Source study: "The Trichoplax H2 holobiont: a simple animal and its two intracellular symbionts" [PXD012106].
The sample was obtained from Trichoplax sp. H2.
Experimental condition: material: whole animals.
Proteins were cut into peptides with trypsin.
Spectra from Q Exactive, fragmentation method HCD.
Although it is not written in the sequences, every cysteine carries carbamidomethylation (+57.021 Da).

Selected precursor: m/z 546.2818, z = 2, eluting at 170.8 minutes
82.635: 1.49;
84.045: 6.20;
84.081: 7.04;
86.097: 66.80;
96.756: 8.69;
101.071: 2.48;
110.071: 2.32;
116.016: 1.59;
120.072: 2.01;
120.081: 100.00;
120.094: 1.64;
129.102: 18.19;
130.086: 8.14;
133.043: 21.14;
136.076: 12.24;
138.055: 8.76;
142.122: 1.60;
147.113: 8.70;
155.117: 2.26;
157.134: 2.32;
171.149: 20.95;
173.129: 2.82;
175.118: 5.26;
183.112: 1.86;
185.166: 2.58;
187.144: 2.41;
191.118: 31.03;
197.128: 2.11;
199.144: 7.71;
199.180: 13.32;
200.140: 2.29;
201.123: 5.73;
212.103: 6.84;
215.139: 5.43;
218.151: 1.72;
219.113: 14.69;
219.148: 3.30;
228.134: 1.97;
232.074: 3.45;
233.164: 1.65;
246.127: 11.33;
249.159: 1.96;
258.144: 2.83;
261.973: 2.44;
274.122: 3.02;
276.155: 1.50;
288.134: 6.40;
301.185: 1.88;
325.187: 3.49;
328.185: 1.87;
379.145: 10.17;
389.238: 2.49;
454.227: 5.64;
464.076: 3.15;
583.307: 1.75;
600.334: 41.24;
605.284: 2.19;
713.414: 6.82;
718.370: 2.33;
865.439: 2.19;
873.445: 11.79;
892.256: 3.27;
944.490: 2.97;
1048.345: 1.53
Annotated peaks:
E-H2O immonium: 84.045
K-NH3 immonium: 84.081
L/I immonium: 86.097
F immonium: 120.081
y1-H2O: 129.102
y1-NH3: 130.086
C(cam) immonium: 133.043
y1: 147.113
a2: 191.118
int(NL-CO): 200.140
int(PN): 212.103
b2: 219.113
int(NL): 228.134
int(AC): 232.074
int(CL-CO): 246.127
y2-H2O: 258.144
int(CL): 274.122
y2: 276.155
int(LPN): 325.187
b3: 379.145
y3: 389.238
int(PNLE): 454.227
y5-NH3: 583.307
y5: 600.334
y6: 713.414
y7: 873.445
y8: 944.490
Suggested sequence: FACLPNLEK
Chance of being right: 99%
Formula: C49H78N12O14S | Monoisotopic mass: 1090.5481 Da | Precursor mass error: +0.9 ppm | Share of listed intensity explained: 72% | Cleavages seen: 7 of 8 | Precursor neutral mass: 1090.549 Da